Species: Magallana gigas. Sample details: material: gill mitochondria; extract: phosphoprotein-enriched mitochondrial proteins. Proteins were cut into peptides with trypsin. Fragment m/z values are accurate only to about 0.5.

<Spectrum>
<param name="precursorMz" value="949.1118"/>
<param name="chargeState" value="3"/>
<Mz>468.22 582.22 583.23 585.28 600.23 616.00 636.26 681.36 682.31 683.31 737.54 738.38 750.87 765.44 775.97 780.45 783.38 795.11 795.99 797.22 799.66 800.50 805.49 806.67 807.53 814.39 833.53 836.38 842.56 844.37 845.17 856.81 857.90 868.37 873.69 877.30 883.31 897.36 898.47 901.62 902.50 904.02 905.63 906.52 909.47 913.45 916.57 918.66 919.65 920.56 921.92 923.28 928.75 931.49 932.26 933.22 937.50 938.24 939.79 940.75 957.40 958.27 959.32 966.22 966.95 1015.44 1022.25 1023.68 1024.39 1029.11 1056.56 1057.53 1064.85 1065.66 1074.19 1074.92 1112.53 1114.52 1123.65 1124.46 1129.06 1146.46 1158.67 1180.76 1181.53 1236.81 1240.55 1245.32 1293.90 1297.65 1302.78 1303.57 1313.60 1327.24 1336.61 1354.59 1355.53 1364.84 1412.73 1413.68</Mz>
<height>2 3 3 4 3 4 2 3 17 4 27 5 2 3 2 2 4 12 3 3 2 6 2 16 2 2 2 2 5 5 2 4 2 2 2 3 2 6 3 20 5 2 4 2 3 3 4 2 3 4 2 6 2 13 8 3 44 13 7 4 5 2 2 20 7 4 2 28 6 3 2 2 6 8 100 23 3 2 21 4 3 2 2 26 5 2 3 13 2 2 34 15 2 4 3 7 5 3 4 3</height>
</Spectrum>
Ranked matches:
- QLDENVTDENVDNEQNSLEQSLRR (confidence 99%)
Molecular formula: C113H185N37O49 | Calculated mass: 2844.3122 Da | Precursor error: +0.5 ppm | Bonds covered: 9 of 23 | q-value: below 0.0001 | Neutral mass: 2844.314 Da
Annotated peaks: y(12)^2+ 737.54 | y(13)^2+ 795.11 | y(16)^2+ 966.22 | y(17)^2+ 1023.68 | y(18)^2+ 1074.19 | y(19)^2+ 1123.65 | y(20)^2+ 1180.76 | y(21)^2+ 1245.32 | y(22)^2+ 1302.78 | b(5) 600.23 | b(7) 800.50 | b(6)-NH3 682.31 | y(7) or y(15)^2+ 901.62 | b(6)-NH3 iso1 683.31